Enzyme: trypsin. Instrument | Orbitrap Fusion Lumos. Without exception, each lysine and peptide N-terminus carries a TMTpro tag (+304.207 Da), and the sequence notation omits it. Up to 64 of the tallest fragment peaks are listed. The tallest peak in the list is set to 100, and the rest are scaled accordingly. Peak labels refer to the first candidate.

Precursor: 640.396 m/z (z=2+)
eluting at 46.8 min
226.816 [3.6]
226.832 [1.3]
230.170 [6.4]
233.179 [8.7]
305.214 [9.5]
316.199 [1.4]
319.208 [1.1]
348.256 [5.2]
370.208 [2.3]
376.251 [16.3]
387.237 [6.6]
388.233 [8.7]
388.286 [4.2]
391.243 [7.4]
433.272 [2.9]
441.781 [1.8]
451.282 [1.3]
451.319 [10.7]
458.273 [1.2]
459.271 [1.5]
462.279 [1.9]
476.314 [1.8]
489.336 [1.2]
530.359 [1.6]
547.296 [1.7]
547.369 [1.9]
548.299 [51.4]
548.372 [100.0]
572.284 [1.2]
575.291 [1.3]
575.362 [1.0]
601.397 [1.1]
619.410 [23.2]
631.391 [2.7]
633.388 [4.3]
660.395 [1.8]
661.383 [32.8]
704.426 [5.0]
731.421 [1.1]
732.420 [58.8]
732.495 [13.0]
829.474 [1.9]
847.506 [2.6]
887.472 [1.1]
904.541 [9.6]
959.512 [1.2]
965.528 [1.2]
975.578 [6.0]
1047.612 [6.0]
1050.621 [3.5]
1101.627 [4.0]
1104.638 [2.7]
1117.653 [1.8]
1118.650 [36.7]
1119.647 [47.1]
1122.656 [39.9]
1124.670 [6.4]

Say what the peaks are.
548.37 y2, 732.42 b5, 548.30 b3, 661.38 b4, 619.41 y3, 376.25 b1, 732.50 y4, 451.32 y1, 904.54 y6, 305.21 cleaved tag, 348.26 a1, 704.43 a5, 633.39 a4, 433.27 b2, 631.39 precursor-H2O++, 829.47 b6, 530.36 y2-H2O, 601.40 y3-H2O

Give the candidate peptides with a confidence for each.
1) AGDIAPK (0.99)

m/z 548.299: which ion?
That's b3 at m/z 548.299, in other words the first 3 residues (AGD), charge 1+.

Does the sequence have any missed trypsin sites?
None were missed.

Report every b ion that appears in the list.
b1, b2, b3, b4, b5 and b6.